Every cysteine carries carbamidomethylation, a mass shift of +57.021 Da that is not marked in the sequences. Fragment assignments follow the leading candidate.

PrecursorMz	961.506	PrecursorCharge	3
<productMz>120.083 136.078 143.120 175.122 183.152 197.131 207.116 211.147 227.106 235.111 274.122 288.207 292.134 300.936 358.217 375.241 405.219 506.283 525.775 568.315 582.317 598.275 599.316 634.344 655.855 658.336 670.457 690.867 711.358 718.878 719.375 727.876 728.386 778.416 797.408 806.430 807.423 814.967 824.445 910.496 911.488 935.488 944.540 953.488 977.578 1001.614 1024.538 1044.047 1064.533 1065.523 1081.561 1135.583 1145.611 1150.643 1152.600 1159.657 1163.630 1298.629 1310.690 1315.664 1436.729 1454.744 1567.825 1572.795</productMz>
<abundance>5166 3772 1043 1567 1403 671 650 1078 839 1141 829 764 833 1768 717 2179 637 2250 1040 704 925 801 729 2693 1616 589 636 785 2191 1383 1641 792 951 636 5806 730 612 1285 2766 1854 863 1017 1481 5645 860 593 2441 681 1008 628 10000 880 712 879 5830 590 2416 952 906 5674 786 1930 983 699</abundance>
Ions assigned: 120.083 (imm. F), 136.078 (imm. Y), 175.122 (y1), 183.152 (int(PL-28)), 207.116 (int(FS-28)), 211.147 (int(PL)), 227.106 (int(EP)), 235.111 (int(FS)), 288.207 (y2), 292.134 (int(YQ)), 358.217 (y3-17), 375.241 (y3), 405.219 (int(LYQ)), 506.283 (y4), 525.775 (b9^2+), 582.317 (b10^2+), 598.275 (b5), 634.344 (y5), 655.855 (b11^2+), 658.336 (y11^2+), 711.358 (b6), 718.878 (b13-18^2+), 719.375 (b13-18^2+ iso1), 727.876 (b13^2+), 797.408 (y6), 806.430 (b7-18), 824.445 (b7), 910.496 (y7), 935.488 (b8-18), 953.488 (b8), 1024.538 (y8), 1064.533 (y9-17), 1081.561 (y9), 1135.583 (y10-17), 1145.611 (b10-18), 1152.600 (y10), 1163.630 (b10), 1298.629 (y11-17), 1310.690 (b11), 1315.664 (y11), 1436.729 (b13-18), 1454.744 (b13), 1567.825 (b14), 1572.795 (y14)
What it could be:
#1 EMVTHLIEPLFSGIYAGNLYQMSLR: very strong
Modifications: none; Chemical formula: C131H204N32O37S2; Theoretical neutral mass: 2881.4507 Da; Share of listed intensity explained: 84%; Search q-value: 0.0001; Protein match: Coproporphyrinogen III oxidase (hemG, A0A1D2L3L6); Taxon: Brochothrix thermosphacta

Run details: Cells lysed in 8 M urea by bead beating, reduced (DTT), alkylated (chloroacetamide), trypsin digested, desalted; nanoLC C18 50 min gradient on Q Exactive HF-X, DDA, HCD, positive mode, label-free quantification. Sample details: material: bacterial cells; medium: meat simulation medium; time: exponential growth phase. Proteins were cut into peptides with trypsin. For these measurements the instrument was Q Exactive HF-X and fragmentation was done by HCD.